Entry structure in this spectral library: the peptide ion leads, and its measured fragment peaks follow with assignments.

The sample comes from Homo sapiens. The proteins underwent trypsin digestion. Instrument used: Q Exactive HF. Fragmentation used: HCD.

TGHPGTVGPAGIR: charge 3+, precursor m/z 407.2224
[86.096, 628] "Imm-L/I";
[102.055, 105];
[110.071, 681] "Imm-H";
[112.087, 72] "Imm-R-NH3";
[120.081, 130];
[127.087, 401] "int PG-CO";
[129.102, 480];
[130.086, 119];
[136.076, 241];
[141.066, 104] "b2-H2O";
[143.118, 98];
[147.112, 90];
[155.082, 121] "int PG";
[158.092, 83] "y1-NH3";
[159.077, 115] "b2";
[175.119, 652] "y1";
[210.662, 496];
[257.161, 562] "y5 2+";
[296.136, 418] "b3";
[303.178, 91];
[311.209, 68];
[311.669, 111];
[345.225, 370] "y3";
[363.814, 90];
[373.815, 93];
[387.866, 78];
[416.263, 1000] "y4";
[511.696, 110];
[513.314, 493] "y5";
[521.213, 112];
[530.207, 81];
[533.242, 271] "b6-H2O";
[536.212, 115];
[545.218, 135];
[551.224, 119];
[560.224, 384];
[560.717, 130];
[570.337, 518] "y6";
[629.243, 82]
Confidence in the match: confident, 99%

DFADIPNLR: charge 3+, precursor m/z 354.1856
[86.096, 804] "Imm-L/I";
[87.055, 17] "Imm-N";
[88.039, 91] "a1";
[91.057, 290];
[112.087, 34] "Imm-R-NH3";
[115.087, 53];
[116.070, 15];
[120.081, 310] "Imm-F";
[130.066, 31];
[141.066, 20];
[151.730, 10];
[158.092, 47] "y1-NH3";
[159.077, 38] "int AD-CO";
[172.076, 16];
[175.087, 105];
[175.119, 284] "y1";
[183.112, 11];
[187.071, 61] "int AD";
[190.086, 41];
[191.118, 35];
[200.139, 59] "int NL-CO";
[201.124, 82];
[212.005, 57];
[212.103, 123] "int PN";
[217.097, 50];
[228.135, 46] "int NL";
[229.096, 15];
[235.108, 1000] "a2";
[241.639, 83] "y4-NH3 2+";
[245.092, 31] "b2-H2O";
[250.153, 260] "y4 2+";
[254.150, 10];
[263.103, 490] "b2";
[265.996, 12];
[268.979, 19];
[271.177, 44] "y2-NH3";
[272.161, 40];
[281.161, 12];
[285.009, 480];
[288.203, 181] "y2";
[303.020, 46];
[303.171, 15];
[316.129, 44] "b3-H2O";
[325.188, 36] "int IPN";
[331.164, 15];
[334.140, 188] "b3";
[338.103, 33];
[362.135, 14];
[367.211, 13];
[368.193, 43];
[373.082, 46];
[385.220, 157] "y3-NH3";
[402.247, 467] "y3";
[413.213, 86];
[414.131, 20];
[431.154, 32] "b4-H2O";
[449.165, 150] "b4";
[458.221, 11];
[482.271, 161] "y4-NH3";
[499.298, 649] "y4";
[499.382, 21];
[612.388, 19] "y5";
[727.412, 16] "y6"
Confidence in the match: confident, 99%

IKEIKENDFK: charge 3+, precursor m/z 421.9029
[102.055, 31] "Imm-E";
[120.081, 118] "Imm-F";
[129.102, 1000] "y1-H2O";
[130.086, 124] "y1-NH3";
[147.113, 197] "y1";
[211.593, 90];
[215.138, 82];
[240.133, 64];
[242.184, 20] "b2";
[294.181, 263] "y2";
[353.217, 20] "b3-H2O";
[371.230, 60] "b3";
[464.245, 19];
[470.190, 25];
[487.216, 26] "int KEND";
[502.756, 102] "y8-H2O 2+";
[575.806, 86] "y9 2+";
[634.285, 23] "y5-H2O";
[652.290, 97] "y5";
[711.330, 25];
[729.339, 22];
[780.387, 113] "y6";
[840.397, 30];
[857.431, 31];
[893.468, 67] "y7";
[1022.518, 25] "y8"
Confidence in the match: confident, 99%

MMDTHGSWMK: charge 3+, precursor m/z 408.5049
[86.096, 461];
[102.055, 61];
[104.053, 1000] "Imm-M";
[106.049, 19];
[110.071, 259] "Imm-H";
[112.087, 18];
[115.086, 17];
[116.071, 18];
[120.081, 134];
[129.102, 459] "y1-H2O";
[130.065, 64];
[130.086, 271] "y1-NH3";
[134.993, 18];
[136.076, 115];
[142.068, 72];
[143.118, 75];
[147.113, 333] "y1";
[157.134, 20];
[158.093, 34];
[159.092, 103] "Imm-W";
[167.093, 24];
[169.134, 19];
[171.076, 30];
[173.129, 105];
[174.058, 22];
[175.119, 537];
[187.090, 151];
[189.087, 28];
[190.072, 31];
[195.088, 34];
[197.128, 36];
[201.068, 17];
[201.123, 26];
[207.112, 36];
[211.119, 19];
[215.139, 21];
[219.079, 29];
[226.119, 34];
[229.128, 89];
[235.108, 79];
[239.113, 64];
[244.165, 16];
[247.074, 91];
[270.614, 24];
[272.170, 28];
[278.154, 103] "y2";
[280.464, 20];
[313.128, 64] "int GSW-H2O";
[331.139, 56] "int GSW";
[353.203, 20];
[357.136, 82];
[373.175, 183] "y6 2+";
[391.205, 25];
[392.191, 133];
[392.502, 21];
[422.241, 21];
[423.698, 80] "y7 2+";
[439.176, 18];
[451.187, 19];
[457.192, 18];
[467.168, 18];
[472.206, 21] "y8-H2O 2+";
[472.704, 33] "y8-NH3 2+";
[481.215, 78] "y8 2+";
[546.739, 36] "y9 2+";
[551.259, 26] "y4";
[569.248, 20];
[599.239, 25];
[608.274, 207];
[614.337, 18];
[666.264, 25];
[684.270, 23];
[745.345, 81] "y6";
[787.322, 22];
[797.301, 57];
[815.317, 32];
[846.389, 22] "y7";
[961.419, 28] "y8"
Confidence in the match: confident, 99%

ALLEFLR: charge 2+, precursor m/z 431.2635
[69.070, 16];
[70.065, 19];
[72.081, 18];
[73.047, 18];
[84.044, 31] "Imm-E-H2O";
[84.081, 21];
[86.096, 1000] "Imm-L/I";
[91.057, 81];
[98.984, 121];
[110.071, 13];
[120.081, 89] "Imm-F";
[129.102, 34];
[134.993, 15];
[147.113, 15];
[156.113, 13];
[157.134, 646] "a2";
[158.093, 20] "y1-NH3";
[167.056, 40];
[169.052, 14];
[175.119, 165] "y1";
[185.128, 215] "b2";
[188.091, 15];
[199.180, 45] "int LL-CO";
[208.954, 33];
[210.137, 87];
[210.950, 16];
[215.138, 65] "int LE-CO";
[227.175, 11] "int LL";
[233.164, 35] "int FL-CO";
[243.133, 62] "int LE";
[261.160, 20] "int FL";
[271.176, 42] "y2-NH3";
[277.122, 11];
[288.203, 37] "y2";
[306.118, 18];
[343.016, 12];
[344.977, 19];
[359.028, 45];
[361.026, 243];
[370.971, 12];
[387.956, 15];
[390.202, 46] "int LEF";
[413.074, 13];
[418.242, 32] "y3-NH3";
[435.271, 202] "y3";
[546.304, 30] "y4-H2O";
[564.314, 301] "y4";
[660.375, 12] "y5-NH3";
[677.398, 537] "y5";
[790.481, 13] "y6"
Confidence in the match: confident, 98%